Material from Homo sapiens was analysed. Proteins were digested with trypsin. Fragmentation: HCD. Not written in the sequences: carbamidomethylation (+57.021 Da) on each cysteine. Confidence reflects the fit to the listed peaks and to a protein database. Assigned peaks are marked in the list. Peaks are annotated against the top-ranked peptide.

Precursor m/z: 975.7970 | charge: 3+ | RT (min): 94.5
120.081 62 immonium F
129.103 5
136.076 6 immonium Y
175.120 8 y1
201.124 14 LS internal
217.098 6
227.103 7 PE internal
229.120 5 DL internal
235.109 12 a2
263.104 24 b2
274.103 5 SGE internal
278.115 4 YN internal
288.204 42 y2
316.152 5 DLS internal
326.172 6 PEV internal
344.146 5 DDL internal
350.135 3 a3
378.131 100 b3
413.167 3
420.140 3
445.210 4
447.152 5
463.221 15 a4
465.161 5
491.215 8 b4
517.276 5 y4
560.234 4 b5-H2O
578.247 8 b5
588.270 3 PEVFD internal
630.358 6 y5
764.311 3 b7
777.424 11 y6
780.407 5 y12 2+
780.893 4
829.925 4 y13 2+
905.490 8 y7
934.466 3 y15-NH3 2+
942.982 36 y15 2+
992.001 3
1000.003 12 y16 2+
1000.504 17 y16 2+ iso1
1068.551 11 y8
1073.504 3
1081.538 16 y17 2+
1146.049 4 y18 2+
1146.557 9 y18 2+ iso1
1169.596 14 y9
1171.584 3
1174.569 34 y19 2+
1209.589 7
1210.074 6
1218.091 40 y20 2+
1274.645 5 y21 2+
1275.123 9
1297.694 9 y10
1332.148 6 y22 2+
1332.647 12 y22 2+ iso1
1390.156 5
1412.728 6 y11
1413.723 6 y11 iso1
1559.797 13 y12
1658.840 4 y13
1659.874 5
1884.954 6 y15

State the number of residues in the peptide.
Residue count: 24.

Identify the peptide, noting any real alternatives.
FDDLSGEYNPEVFDKTYQFLNDIR
Confidence: 99%

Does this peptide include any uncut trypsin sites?
missed=1; after K15.

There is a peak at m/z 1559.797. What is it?
m/z 1559.797 is labelled y12, which refers to the last 12 residues (FDKTYQFLNDIR), charge 1+.

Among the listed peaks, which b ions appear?
b2, b3, b4, b5 and b7.